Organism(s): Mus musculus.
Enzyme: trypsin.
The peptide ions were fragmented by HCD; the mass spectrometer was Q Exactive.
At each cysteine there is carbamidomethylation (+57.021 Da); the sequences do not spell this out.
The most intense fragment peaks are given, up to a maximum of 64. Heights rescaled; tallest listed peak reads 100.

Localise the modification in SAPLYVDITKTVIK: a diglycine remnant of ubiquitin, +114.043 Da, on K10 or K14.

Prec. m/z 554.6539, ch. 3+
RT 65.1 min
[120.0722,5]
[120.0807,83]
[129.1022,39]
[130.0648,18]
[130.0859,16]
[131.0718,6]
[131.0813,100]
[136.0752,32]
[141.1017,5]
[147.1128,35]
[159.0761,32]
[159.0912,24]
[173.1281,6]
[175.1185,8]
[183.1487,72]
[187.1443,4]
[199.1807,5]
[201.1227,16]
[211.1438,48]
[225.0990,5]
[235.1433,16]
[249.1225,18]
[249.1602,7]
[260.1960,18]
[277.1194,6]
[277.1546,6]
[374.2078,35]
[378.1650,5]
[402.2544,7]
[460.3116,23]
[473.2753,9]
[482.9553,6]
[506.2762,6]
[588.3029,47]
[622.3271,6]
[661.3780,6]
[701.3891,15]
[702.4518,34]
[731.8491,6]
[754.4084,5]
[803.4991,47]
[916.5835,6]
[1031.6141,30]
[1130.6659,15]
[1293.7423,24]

The modification is on K10: SAPLYVDITK[GG]TVIK. For y1 at 147.1128, y2 at 260.1960 and y4 at 460.3116, K10 gives a match and placement on K14 gives none.

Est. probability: 99%
Fragment ions:
129.1022: y1-H2O
130.0859: y1-NH3
131.0813: a2
136.0752: immonium Y
147.1128: y1
159.0761: b2
173.1281: TV-CO internal
183.1487: PL-CO internal
201.1227: TV internal
211.1438: PL internal
249.1602: LY-CO internal
260.1960: y2
277.1546: LY internal
374.2078: PLY internal
378.1650: YVD internal
402.2544: y6++
460.3116: y4
473.2753: PLYV internal
588.3029: PLYVD internal
701.3891: PLYVDI internal
702.4518: y5
803.4991: y6
916.5835: y7
1031.6141: y8
1130.6659: y9
1293.7423: y10